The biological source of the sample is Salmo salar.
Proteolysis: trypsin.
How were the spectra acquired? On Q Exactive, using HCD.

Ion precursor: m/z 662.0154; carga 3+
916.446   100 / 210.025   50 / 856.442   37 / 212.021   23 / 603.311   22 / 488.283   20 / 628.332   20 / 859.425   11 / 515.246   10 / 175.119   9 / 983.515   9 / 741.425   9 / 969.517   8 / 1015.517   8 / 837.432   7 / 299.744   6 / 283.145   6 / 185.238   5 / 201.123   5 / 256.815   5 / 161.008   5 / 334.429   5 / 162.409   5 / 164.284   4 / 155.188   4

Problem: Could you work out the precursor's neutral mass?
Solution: It comes to 1983.024 Da, via (m/z − 1.00728) × 3.

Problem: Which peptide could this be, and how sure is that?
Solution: VGKDDILDLVGGAQDAIER, 0.99

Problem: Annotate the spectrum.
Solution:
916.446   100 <y9> / 210.025   50 <n/a> / 856.442   37 <b8> / 212.021   23 <n/a> / 603.311   22 <y5> / 488.283   20 <y4> / 628.332   20 <b6> / 859.425   11 <y8> / 515.246   10 <b5> / 175.119   9 <y1> / 983.515   9 <n/a> / 741.425   9 <n/a> / 969.517   8 <b9> / 1015.517   8 <y10> / 837.432   7 <n/a> / 299.744   6 <n/a> / 283.145   6 <n/a> / 185.238   5 <n/a> / 201.123   5 <n/a> / 256.815   5 <n/a> / 161.008   5 <n/a> / 334.429   5 <n/a> / 162.409   5 <n/a> / 164.284   4 <n/a> / 155.188   4 <n/a>

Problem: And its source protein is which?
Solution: Reticulon (rtn4, A0A1S2WZW4), residues 36 to 54.